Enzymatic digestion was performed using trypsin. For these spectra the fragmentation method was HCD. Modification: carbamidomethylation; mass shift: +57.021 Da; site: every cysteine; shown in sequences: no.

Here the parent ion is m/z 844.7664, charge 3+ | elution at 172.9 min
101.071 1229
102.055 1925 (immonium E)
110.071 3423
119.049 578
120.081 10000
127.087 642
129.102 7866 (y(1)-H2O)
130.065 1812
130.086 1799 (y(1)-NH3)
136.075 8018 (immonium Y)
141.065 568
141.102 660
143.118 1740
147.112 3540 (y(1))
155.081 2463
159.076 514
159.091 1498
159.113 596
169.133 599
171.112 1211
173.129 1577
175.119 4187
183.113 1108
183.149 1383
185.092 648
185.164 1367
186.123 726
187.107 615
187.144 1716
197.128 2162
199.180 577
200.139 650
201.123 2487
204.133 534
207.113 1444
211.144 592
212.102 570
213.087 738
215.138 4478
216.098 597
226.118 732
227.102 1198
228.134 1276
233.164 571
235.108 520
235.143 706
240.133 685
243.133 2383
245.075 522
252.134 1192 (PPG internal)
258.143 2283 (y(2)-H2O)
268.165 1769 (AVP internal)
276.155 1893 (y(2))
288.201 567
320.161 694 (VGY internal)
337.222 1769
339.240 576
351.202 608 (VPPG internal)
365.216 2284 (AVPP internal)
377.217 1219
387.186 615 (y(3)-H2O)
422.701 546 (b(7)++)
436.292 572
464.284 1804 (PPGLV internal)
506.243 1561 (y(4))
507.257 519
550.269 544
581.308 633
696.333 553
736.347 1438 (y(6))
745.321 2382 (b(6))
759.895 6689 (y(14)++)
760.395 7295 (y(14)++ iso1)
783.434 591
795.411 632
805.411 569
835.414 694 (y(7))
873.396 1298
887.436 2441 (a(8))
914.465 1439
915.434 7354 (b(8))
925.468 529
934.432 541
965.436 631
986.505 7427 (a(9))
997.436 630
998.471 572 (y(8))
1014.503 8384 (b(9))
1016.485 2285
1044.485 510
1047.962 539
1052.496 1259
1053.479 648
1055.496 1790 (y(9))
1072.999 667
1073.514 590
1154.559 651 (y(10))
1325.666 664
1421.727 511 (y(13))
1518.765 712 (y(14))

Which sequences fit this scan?
CLRGEEVAVPPGLVGYVMVTEEK (almost certain, 99%)

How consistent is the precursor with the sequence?
A theoretical m/z of 844.7661 puts the error at +0.4 ppm.

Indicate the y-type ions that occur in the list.
y1, y2, y4, y6, y7, y8, y9, y10, y13 and y14.

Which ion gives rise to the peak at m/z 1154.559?
The peak at m/z 1154.559 belongs to y(10), i.e. the last 10 residues (VGYVMVTEEK), charge 1+.